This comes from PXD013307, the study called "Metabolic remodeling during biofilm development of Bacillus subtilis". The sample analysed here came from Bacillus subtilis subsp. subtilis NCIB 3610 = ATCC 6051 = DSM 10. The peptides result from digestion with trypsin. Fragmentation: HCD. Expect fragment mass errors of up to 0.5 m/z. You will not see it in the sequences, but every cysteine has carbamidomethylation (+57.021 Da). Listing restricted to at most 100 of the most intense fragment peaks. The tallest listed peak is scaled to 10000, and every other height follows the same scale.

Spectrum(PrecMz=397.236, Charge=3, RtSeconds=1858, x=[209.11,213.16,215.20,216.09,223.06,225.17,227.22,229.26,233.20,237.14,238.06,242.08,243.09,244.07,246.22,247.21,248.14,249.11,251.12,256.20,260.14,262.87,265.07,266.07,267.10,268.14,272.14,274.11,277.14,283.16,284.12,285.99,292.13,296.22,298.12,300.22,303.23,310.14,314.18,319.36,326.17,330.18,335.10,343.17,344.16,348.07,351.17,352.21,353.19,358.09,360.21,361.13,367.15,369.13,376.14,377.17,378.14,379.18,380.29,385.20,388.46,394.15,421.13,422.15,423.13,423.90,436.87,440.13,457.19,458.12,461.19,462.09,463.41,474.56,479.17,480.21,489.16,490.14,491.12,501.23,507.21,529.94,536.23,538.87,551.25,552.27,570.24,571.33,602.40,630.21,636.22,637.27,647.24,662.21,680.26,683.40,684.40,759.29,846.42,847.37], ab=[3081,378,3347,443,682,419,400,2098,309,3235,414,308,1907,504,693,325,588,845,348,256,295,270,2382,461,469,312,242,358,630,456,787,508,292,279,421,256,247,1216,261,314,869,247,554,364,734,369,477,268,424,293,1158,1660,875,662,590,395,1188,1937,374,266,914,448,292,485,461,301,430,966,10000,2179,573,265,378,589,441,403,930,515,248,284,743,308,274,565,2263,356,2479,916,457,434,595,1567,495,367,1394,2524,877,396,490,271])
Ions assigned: 457.19 [y4]; 215.20 [a2]; 683.40 [y6]; 570.24 [y5]; 458.12 [y4 isotope]; 229.26 [y4++]; 243.09 [b2]; 360.21 [y3]; 440.13 [y4-NH3]; 489.16 [b4-H2O]; 571.33 [y5 isotope]; 684.40 [y6 isotope]; 367.15 [b6++]; 326.17 [b3-H2O]; 507.21 [b4]; 344.16 [b3]; 846.42 [y7]; 847.37 [y7 isotope]; 303.23 [y2]
Interpretation: LETYIIPGKR
Estimated probability: 99%
Modified residues: none
Formula: C55H92N14O15
Bonds covered: 7 of 9
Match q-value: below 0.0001
Organism: Bacillus subtilis
Neutral mass: 1188.686 Da